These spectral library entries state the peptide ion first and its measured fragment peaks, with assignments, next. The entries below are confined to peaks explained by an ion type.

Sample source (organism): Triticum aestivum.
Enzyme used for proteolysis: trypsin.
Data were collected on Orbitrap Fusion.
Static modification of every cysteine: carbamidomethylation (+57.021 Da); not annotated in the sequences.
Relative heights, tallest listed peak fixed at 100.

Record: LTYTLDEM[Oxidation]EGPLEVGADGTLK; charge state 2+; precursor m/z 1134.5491
129.102 (39) y1-H2O
130.086 (8) y1-NH3
136.075 (46) imm Y
147.112 (10) y1
187.143 (19) a2
197.128 (7) b2-H2O
215.138 (29) b2
228.134 (9) int(VGA)
237.123 (10) int(TY-CO)
245.075 (7) int(DE)
247.107 (16) int(TY-H2O)
260.196 (10) y2
265.117 (24) int(TY)
268.165 (9) int(GPL)
274.102 (5) int(DGT)
277.084 (6) int(EM[Oxidation])
340.186 (7) int(PLE)
360.190 (26) b3-H2O
392.111 (7) int(DEM[Oxidation])
400.254 (7) y4-H2O
418.264 (33) y4
459.206 (8) int(TLDE)
461.237 (37) b4-H2O
479.249 (22) b4
493.227 (7) int(YTLD)
533.292 (32) y5
604.328 (16) y6
661.348 (100) y7
760.419 (48) y8
889.458 (29) y9
1099.593 (30) y11
1156.616 (43) y12
1285.656 (6) y13
How sure: very high, 99%

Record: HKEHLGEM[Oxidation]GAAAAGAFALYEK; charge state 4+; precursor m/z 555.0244
120.081 (87) imm F
129.102 (42) y1-H2O
130.086 (18) y1-NH3
136.076 (19) imm Y
147.112 (28) y1
159.076 (72) int(GE-CO)
187.071 (75) int(GE)
191.118 (17) int(AF-CO)
219.113 (15) int(AF)
258.144 (21) y2-H2O
276.136 (6) int(GAF)
276.156 (24) y2
332.198 (5) int(FAL)
385.708 (13) y6 2+
439.218 (34) y3
518.236 (27) b9 2+
552.302 (41) y4
589.273 (100) b11 2+
623.339 (60) y5
624.791 (88) b12 2+
660.312 (24) b13 2+
688.821 (62) b14 2+
770.409 (57) y6
841.450 (6) y7
898.462 (34) y8
969.505 (6) y9
How sure: high, 95%

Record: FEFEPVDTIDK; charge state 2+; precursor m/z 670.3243
120.080 (71) imm F
129.102 (15) y1-H2O
130.086 (3) y1-NH3
147.112 (6) y1
169.133 (5) int(PV-CO)
197.128 (5) int(PV)
217.081 (1) int(DT)
244.128 (2) y2-H2O
249.123 (98) a2
259.107 (5) b2-H2O
262.139 (7) y2
277.118 (97) b2
312.155 (13) int(PVD)
374.170 (1) int(FEP)
375.223 (4) y3
394.213 (22) y7 2+
406.161 (3) int(EFE)
413.202 (11) int(PVDT)
424.186 (15) b3
445.193 (2) int(DTID)
476.270 (14) y4
526.286 (5) int(PVDTI)
553.227 (4) b4
591.297 (14) y5
641.313 (11) int(PVDTID)
690.366 (4) y6
769.409 (5) y7-H2O
787.419 (100) y7
898.450 (12) y8-H2O
916.462 (14) y8
1063.529 (36) y9
1174.564 (2) y10-H2O
1192.575 (2) y10
How sure: very high, 99%

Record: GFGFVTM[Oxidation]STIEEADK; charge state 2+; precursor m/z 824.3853
120.080 (83) imm F
129.102 (80) y1-H2O
130.086 (13) y1-NH3
147.112 (35) y1
177.102 (76) a2
201.123 (25) int(VT)
205.097 (69) b2
243.133 (12) int(IE)
262.118 (99) b3
262.139 (11) y2
304.164 (10) int(GFV)
333.176 (26) y3
381.191 (82) a4
409.187 (49) b4
462.219 (23) y4
570.755 (10) y10 2+
573.250 (10) y5-H2O
591.257 (41) y5
704.344 (30) y6
805.391 (25) y7
892.424 (86) y8
975.462 (35) y9-CH4SO
1039.462 (32) y9
1076.510 (69) y10-CH4SO
1140.507 (100) y10
1175.573 (35) y11-CH4SO
1239.573 (32) y11
How sure: very high, 99%